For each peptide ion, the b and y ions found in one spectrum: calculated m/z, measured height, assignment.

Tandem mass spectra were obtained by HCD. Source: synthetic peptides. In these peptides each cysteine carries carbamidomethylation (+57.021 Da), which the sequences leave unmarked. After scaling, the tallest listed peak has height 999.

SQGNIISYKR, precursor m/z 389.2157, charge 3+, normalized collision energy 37
175.119	480	y1
216.098	140	b2
233.642	10	y3++
273.119	30	b3
277.158	50	y4++
303.214	100	y2
333.700	30	y5++
387.162	30	b4
466.277	160	y3
500.246	20	b5
553.309	999	y4
666.393	490	y5
779.477	80	y6

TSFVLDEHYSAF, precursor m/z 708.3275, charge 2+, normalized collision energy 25
166.086	949	y1
189.087	410	b2
237.123	320	y2
336.155	629	b3
435.224	390	b4
548.308	110	b5
614.288	190	y10++
624.278	130	y5
753.320	150	y6
868.347	450	y7
981.431	999	y8
1080.500	470	y9
1179.532	110	b10
1227.568	180	y10

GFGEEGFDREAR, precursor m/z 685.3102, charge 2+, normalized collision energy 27
175.119	300	y1
205.097	100	b2
246.156	999	y2
262.119	80	b3
375.199	100	y3
391.161	70	b4
425.712	519	y7++
490.233	440	y8++
520.204	50	b5
531.300	460	y4
554.755	30	y9++
577.225	10	b6
583.265	140	y10++
646.327	20	y5
724.294	20	b7
839.321	170	b8
850.417	30	y7
995.422	40	b9
1124.464	519	b10
1195.501	140	b11

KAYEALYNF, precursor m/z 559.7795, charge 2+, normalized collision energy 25
166.086	410	y1
200.139	20	b2
280.129	380	y2
338.687	20	b6++
363.203	40	b3
420.219	30	b7++
443.193	90	y3
477.240	60	b8++
492.245	70	b4
556.277	20	y4
563.282	200	b5
627.314	10	y5
676.366	999	b6
839.430	529	b7
953.473	340	b8

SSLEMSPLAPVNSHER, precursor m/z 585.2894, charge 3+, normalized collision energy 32
175.071	90	b2
175.119	50	y1
288.155	50	b3
304.162	20	y2
371.186	10	y6++
417.198	90	b4
419.712	300	y7++
441.220	30	y3
455.230	210	y8++
511.773	30	y9++
528.253	50	y4
548.238	20	b5
560.299	400	y10++
603.815	120	y11++
635.271	10	b6
642.295	140	y5
669.335	30	y12++
733.856	20	y13++
741.364	70	y6
790.398	10	y14++
838.417	999	y7
845.407	10	b8
909.454	280	y8
1022.538	70	y9
1119.591	90	y10
1206.623	20	y11

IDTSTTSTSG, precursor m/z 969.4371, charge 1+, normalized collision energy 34
163.071	333	y2
229.118	949	b2
264.119	464	y3
330.166	999	b3
417.198	394	b4
518.246	353	b5
553.246	121	y6
619.293	172	b6

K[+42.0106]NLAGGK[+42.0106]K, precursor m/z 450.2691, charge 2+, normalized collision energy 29
147.113	50	y1
285.156	979	b2
317.218	200	y2
374.240	170	y3
398.240	509	b3
431.261	869	y4
469.277	50	b4
502.298	999	y5
583.320	10	b6
615.382	809	y6
729.425	460	y7

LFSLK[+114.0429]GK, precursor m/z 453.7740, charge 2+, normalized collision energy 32
147.113	60	y1
204.134	80	y2
261.160	150	b2
348.192	40	b3
397.232	20	y6++
446.272	320	y3
559.356	120	y4
646.388	999	y5
793.457	280	y6